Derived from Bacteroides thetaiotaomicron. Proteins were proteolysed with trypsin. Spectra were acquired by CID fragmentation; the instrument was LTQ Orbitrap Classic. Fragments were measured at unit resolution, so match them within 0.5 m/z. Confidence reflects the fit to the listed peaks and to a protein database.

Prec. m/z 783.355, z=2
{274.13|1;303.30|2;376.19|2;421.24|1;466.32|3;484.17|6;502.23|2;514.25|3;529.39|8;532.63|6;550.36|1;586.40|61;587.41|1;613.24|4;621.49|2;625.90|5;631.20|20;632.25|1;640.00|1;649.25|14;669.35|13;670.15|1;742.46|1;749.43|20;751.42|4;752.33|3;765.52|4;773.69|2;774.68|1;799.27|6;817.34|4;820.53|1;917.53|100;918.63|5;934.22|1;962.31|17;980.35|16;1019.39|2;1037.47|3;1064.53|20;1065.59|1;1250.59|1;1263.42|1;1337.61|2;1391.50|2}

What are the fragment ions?
529.39,y4
586.40,y5
749.43,y6
917.53,y8
1064.53,y9
532.63,y9(2+)
625.90,y10(2+)
669.35,y11(2+)
649.25,b5
817.34,b7
980.35,b8
1037.47,b9
484.17,b4-18
631.20,b5-18
799.27,b7-18
962.31,b8-18
1019.39,b9-18
587.41,y5 M+1
632.25,b5-18 M+1
918.63,y8 M+1
1065.59,y9 M+1

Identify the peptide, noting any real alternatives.
EVSWM(+15.99)PAYGPEQR (high)

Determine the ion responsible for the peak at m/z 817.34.
The ion at m/z 817.34 is b7, corresponding to the first 7 residues (EVSWMPA), charge 1+.